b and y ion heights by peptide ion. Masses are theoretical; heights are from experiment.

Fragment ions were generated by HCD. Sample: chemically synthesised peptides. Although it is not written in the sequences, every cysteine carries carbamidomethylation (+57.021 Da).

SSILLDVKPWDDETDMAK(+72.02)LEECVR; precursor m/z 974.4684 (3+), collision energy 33
175.071 = 11 (b2)
175.119 = 100 (y1)
274.187 = 21 (y2)
288.155 = 84 (b3)
401.239 = 66 (b4)
514.324 = 20 (b5)
629.350 = 26 (b6)
728.419 = 18 (b7)

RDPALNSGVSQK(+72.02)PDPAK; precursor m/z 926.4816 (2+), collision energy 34
147.113 = 17 (y1)
218.150 = 15 (y2)
272.135 = 33 (b2)
315.203 = 100 (y3)
369.188 = 3 (b3)
430.230 = 5 (y4)
527.282 = 29 (y5)
553.309 = 6 (b5)
663.344 = 4 (b12^2)
667.352 = 6 (b6)
727.398 = 3 (y6)
811.406 = 5 (b8)
910.474 = 13 (b9)
942.489 = 8 (y8)
997.506 = 7 (b10)
1098.579 = 5 (y10)
1125.565 = 23 (b11)
1325.681 = 33 (b12)
1537.760 = 68 (b14)
1580.828 = 8 (y15)

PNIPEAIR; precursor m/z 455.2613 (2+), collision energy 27
175.119 = 3 (y1)
212.103 = 65 (b2)
293.171 = 5 (y5^2)
325.187 = 19 (b3)
359.240 = 4 (y3)
488.283 = 5 (y4)
585.336 = 100 (y5)
698.420 = 17 (y6)
812.462 = 17 (y7)

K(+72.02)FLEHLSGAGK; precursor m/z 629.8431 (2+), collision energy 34
147.113 = 23 (y1)
204.134 = 42 (y2)
275.171 = 12 (y3)
332.193 = 20 (y4)
335.188 = 5 (y7^2)
348.192 = 51 (b2)
399.709 = 4 (y8^2)
419.225 = 52 (y5)
461.276 = 39 (b3)
492.761 = 5 (b8^2)
528.280 = 2 (b9^2)
529.785 = 14 (y10^2)
532.309 = 45 (y6)
590.318 = 9 (b4)
669.368 = 60 (y7)
727.377 = 25 (b5)
798.410 = 42 (y8)
840.461 = 12 (b6)
911.495 = 100 (y9)
927.493 = 7 (b7)
984.515 = 7 (b8)
1055.552 = 14 (b9)
1058.563 = 44 (y10)
1112.573 = 8 (b10)

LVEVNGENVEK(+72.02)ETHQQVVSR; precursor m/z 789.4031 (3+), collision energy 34
175.119 = 27 (y1)
213.160 = 100 (b2)
262.151 = 26 (y2)
342.202 = 59 (b3)
361.219 = 24 (y3)
441.271 = 6 (b4)
460.288 = 19 (y4)
542.281 = 6 (y9^2)
588.346 = 21 (y5)
642.328 = 16 (b11^2)
642.339 = 16 (y10^2)
706.849 = 27 (b12^2)
706.860 = 27 (y11^2)
716.405 = 41 (y6)
756.394 = 22 (y12^2)
813.416 = 28 (y13^2)
853.464 = 41 (y7)
877.937 = 10 (y14^2)
906.448 = 36 (y15^2)
954.512 = 36 (y8)
963.469 = 58 (y16^2)
1013.003 = 21 (y17^2)
1077.525 = 34 (y18^2)
1083.532 = 59 (b10)
1083.554 = 59 (y9)
1283.648 = 44 (b11)
1283.670 = 44 (y10)
1412.690 = 47 (b12)
1412.713 = 47 (y11)
1511.781 = 14 (y12)
1625.824 = 8 (y13)

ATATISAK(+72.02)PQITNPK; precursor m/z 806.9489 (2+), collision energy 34
147.113 = 9 (y1)
173.092 = 20 (b2)
244.129 = 5 (b3)
244.166 = 16 (y2)
345.177 = 22 (b4)
358.208 = 11 (y3)
399.229 = 2 (y7^2)
458.261 = 3 (b5)
459.256 = 17 (y4)
499.287 = 2 (y8^2)
545.293 = 2 (b6)
572.340 = 8 (y5)
700.399 = 3 (y6)
771.430 = 4 (y14^2)
797.452 = 100 (y7)
997.568 = 21 (y8)
1041.557 = 2 (b10)
1068.605 = 17 (y9)
1154.642 = 2 (b11)
1155.637 = 58 (y10)
1268.721 = 12 (y11)
1369.769 = 4 (y12)

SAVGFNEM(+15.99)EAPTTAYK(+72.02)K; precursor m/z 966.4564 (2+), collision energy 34
147.113 = 17 (y1)
159.076 = 20 (b2)
258.145 = 17 (b3)
315.166 = 30 (b4)
347.229 = 67 (y2)
510.292 = 32 (y3)
581.329 = 12 (y4)
682.377 = 18 (y5)
783.425 = 7 (y6)
880.477 = 100 (y7)
951.515 = 41 (y8)
1080.557 = 15 (y9)
1356.635 = 8 (y11)

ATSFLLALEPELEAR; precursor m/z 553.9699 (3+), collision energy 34
173.092 = 5 (b2)
175.119 = 29 (y1)
246.156 = 22 (y2)
357.693 = 35 (y6^2)
375.199 = 13 (y3)
407.193 = 16 (b4)
488.283 = 33 (y4)
617.325 = 20 (y5)
633.361 = 6 (b6)
714.378 = 100 (y6)
843.421 = 9 (y7)
956.505 = 8 (y8)
1027.542 = 7 (y9)

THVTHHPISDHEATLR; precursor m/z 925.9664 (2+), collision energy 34
175.119 = 5 (y1)
239.114 = 25 (b2)
288.203 = 1 (y2)
338.182 = 21 (b3)
389.251 = 1 (y3)
439.230 = 9 (b4)
460.288 = 7 (y4)
569.796 = 3 (y10^2)
576.289 = 12 (b5)
589.330 = 2 (y5)
638.326 = 5 (y11^2)
696.326 = 2 (b12^2)
706.855 = 2 (y12^2)
713.348 = 20 (b6)
726.389 = 33 (y6)
731.845 = 1 (b13^2)
757.379 = 6 (y13^2)
782.369 = 1 (b14^2)
806.913 = 5 (y14^2)
841.416 = 2 (y7)
875.443 = 2 (y15^2)
923.485 = 2 (b8)
928.448 = 6 (y8)
1010.517 = 1 (b9)
1041.532 = 4 (y9)
1125.544 = 6 (b10)
1138.585 = 100 (y10)
1262.603 = 1 (b11)
1275.644 = 32 (y11)
1391.645 = 2 (b12)
1412.703 = 12 (y12)
1513.751 = 9 (y13)
1612.819 = 2 (y14)

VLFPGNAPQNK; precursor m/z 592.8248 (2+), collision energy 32
147.113 = 3 (y1)
213.160 = 85 (b2)
261.156 = 7 (y2)
360.228 = 6 (b3)
413.214 = 96 (y8^2)
486.267 = 38 (y4)
486.749 = 46 (y9^2)
557.304 = 7 (y5)
671.347 = 6 (y6)
728.369 = 20 (y7)
825.421 = 100 (y8)
972.490 = 20 (y9)
1085.574 = 1 (y10)